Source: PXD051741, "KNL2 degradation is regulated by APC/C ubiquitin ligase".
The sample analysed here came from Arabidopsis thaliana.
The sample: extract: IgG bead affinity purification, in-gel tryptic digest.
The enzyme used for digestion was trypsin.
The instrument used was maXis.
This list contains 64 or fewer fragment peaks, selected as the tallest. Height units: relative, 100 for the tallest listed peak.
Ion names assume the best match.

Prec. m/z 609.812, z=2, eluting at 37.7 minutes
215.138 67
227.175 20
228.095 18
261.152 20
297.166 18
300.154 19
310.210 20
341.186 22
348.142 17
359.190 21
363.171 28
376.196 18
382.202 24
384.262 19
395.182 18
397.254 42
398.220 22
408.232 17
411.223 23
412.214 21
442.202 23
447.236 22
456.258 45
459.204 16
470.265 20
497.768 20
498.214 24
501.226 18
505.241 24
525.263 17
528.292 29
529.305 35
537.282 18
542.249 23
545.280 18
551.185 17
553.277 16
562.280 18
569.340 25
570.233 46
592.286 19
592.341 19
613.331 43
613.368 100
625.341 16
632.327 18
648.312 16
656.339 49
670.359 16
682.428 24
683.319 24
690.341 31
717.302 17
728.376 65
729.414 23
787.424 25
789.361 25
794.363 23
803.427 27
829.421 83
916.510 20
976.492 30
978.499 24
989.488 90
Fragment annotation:
397.254	y3
528.292	y4
728.376	y6
829.421	y7
976.492	y8
562.280	b5
215.138	a2
Top hit: ELFTAEMHLK (firm, 99%)
Calculated monoisotopic mass: 1217.6114 Da | Bonds covered: 6 of 9